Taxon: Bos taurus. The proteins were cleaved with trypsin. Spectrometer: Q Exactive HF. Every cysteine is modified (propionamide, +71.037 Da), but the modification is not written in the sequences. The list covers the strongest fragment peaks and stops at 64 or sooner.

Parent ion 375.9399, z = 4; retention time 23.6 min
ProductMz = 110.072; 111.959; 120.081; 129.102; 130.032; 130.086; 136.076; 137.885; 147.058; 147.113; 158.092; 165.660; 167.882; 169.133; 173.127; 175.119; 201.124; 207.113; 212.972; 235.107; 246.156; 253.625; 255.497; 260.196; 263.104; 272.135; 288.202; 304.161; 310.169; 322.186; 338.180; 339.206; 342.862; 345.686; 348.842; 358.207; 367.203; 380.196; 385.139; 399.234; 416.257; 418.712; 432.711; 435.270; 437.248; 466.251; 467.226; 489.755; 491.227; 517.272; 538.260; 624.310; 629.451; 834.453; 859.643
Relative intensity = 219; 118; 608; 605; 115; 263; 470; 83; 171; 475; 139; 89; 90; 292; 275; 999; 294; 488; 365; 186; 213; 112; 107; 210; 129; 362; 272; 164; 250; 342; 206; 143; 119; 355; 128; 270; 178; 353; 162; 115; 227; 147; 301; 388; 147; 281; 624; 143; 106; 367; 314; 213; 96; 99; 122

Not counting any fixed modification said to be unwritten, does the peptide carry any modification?
No, none to report.

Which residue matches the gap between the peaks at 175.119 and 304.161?
The residue matching the gap of 129.042 is glutamate (E), residue mass 129.043.

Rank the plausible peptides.
RDPHLACVAYER
Match confidence: almost certain, 99%

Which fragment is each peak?
110.072: immonium H, 136.076: immonium Y, 158.092: y(1)-NH3, 175.119: y(1), 207.113: b(5)+++, 253.625: b(4)++, 272.135: b(2), 304.161: y(2), 310.169: b(5)++, 322.186: int. HLA, 345.686: b(6)++, 432.711: b(7)++, 467.226: y(3), 538.260: y(4)